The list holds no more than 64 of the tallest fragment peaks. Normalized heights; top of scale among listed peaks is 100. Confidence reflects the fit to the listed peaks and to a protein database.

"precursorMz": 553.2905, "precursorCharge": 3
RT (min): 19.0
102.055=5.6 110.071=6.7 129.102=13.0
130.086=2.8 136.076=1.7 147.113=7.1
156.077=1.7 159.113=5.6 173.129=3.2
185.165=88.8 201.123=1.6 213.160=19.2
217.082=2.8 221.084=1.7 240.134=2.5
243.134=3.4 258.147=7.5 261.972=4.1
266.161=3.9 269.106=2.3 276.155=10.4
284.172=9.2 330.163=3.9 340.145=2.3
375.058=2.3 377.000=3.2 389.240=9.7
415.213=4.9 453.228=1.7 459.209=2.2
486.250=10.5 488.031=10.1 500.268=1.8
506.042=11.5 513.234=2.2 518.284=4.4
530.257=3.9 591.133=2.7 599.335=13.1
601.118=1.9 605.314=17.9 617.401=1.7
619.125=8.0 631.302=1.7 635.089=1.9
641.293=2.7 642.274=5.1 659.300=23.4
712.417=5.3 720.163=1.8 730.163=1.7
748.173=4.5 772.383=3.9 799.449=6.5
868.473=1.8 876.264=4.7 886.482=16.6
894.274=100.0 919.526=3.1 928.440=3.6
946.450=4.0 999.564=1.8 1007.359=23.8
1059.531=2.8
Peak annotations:
immonium E 102.055
immonium H 110.071
y1-18 129.102
y1-17 130.086
y1 147.113
y2-18 266.161
y2 284.172
EIS internal 330.163
AMH internal 340.145
y3 415.213
LAMH internal 453.228
y4 486.250
b5-17 513.234
b5 530.257
y5 599.335
a6 631.302
b6-18 641.293
b6-17 642.274
b6 659.300
y6 712.417
b7 772.383
y7 799.449
y8-18 868.473
y8 886.482
b9-18 928.440
b9 946.450
y9 999.564
b10 1059.531
Best match: KTGENEISSLLAMHK
Estimated confidence: very strong, 99%
Next best: -
Mods: none | Molecular formula: C70H120N20O24S | Monoisotopic mass: 1656.8505 Da | Matched intensity: 31% | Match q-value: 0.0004 | Taxon: Saccharomyces cerevisiae

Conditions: Sampled organism(s): Saccharomyces cerevisiae. The sample: strain: W303 background; material: cell extract immunoprecipitate; time: mid S-phase; extract: IgG immunoprecipitation, gel lane cut into 40 slices. Peptides were generated by digestion with trypsin. Measured on Orbitrap Exploris 480.